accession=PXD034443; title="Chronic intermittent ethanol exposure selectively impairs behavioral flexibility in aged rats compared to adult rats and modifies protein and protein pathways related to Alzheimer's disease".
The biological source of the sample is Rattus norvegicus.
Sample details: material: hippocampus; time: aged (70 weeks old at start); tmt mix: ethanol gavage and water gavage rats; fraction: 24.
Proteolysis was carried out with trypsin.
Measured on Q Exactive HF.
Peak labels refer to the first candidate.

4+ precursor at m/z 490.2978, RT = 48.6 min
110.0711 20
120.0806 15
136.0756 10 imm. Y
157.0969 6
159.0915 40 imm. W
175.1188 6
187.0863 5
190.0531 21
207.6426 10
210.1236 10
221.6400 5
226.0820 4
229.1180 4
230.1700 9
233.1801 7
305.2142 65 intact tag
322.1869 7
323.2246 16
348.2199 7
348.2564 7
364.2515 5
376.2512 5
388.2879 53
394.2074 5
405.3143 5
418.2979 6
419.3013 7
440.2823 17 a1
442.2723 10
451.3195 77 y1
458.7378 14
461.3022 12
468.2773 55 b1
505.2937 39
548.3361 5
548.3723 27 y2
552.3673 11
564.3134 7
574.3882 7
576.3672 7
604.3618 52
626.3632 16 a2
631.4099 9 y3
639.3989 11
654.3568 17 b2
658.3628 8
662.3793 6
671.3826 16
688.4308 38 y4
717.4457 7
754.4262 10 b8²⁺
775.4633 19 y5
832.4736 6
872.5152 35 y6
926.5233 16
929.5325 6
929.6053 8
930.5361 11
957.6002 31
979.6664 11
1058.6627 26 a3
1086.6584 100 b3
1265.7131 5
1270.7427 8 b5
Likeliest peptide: [TMTpro]-YWK[TMTpro]PSGT[Dehydrated]PK[TMTpro] (0.90)
Modifications: a TMTpro tag on the N-terminus, a TMTpro tag on K3, dehydration on T7 and a TMTpro tag on K9; Monoisotopic mass: 1957.1607 Da; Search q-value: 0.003; Order not fixed by the main ion series: none